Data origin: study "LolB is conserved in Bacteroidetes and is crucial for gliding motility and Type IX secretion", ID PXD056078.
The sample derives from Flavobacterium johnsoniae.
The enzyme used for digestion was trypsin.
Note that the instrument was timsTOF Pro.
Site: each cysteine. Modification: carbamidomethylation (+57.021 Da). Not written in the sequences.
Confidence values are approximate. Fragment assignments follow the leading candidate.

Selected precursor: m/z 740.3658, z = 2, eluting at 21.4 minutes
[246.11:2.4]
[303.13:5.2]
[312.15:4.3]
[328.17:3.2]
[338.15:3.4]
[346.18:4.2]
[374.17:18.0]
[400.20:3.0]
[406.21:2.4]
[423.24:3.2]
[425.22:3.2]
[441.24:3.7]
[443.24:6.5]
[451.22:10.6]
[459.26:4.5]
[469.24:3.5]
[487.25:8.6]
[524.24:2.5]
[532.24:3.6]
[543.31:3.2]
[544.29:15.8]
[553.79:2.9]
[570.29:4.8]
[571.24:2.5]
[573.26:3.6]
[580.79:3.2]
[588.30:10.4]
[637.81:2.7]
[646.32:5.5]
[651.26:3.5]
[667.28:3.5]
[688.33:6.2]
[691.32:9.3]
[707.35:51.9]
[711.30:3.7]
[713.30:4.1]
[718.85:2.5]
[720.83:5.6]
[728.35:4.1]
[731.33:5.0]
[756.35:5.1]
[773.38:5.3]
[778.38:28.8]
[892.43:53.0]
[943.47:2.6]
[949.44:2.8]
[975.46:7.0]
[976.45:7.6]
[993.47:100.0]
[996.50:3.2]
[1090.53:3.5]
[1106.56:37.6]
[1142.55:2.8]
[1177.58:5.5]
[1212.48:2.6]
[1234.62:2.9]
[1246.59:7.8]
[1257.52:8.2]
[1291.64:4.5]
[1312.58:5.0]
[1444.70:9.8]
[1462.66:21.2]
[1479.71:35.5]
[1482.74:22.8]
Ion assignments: [(246.11, "b3"), (303.13, "b4"), (374.17, "b5"), (443.24, "y4"), (459.26, "a6"), (469.24, "b6-H2O"), (487.25, "b6"), (544.29, "y5"), (553.79, "y10++"), (570.29, "b7-H2O"), (580.79, "y11-NH3++"), (588.30, "b7"), (637.81, "y13-NH3++"), (646.32, "y13++"), (688.33, "y14-NH3++"), (707.35, "y6"), (756.35, "b9-NH3"), (773.38, "b9"), (778.38, "y7"), (892.43, "y8"), (975.46, "y9-H2O"), (976.45, "y9-NH3"), (993.47, "y9"), (1106.56, "y10"), (1177.58, "y11"), (1234.62, "y12"), (1291.64, "y13"), (1479.71, "parent")]
Interpretation: STGGAITNAYTNGPR (very high)
Modifications: none | Formula: C61H98N20O23 | Calculated monoisotopic mass: 1478.7114 Da | Precursor mass error: +3.8 ppm | Share of listed intensity explained: 70% | Cleavages seen: 10 of 14 | From protein: SusC-like TonB-dependent receptor (Fjoh_0403, A5FMY7) | Residues: 982-996 | Species: Flavobacterium johnsoniae | Observed mass: 1478.717 Da | Cleavage: one end was not made by the enzyme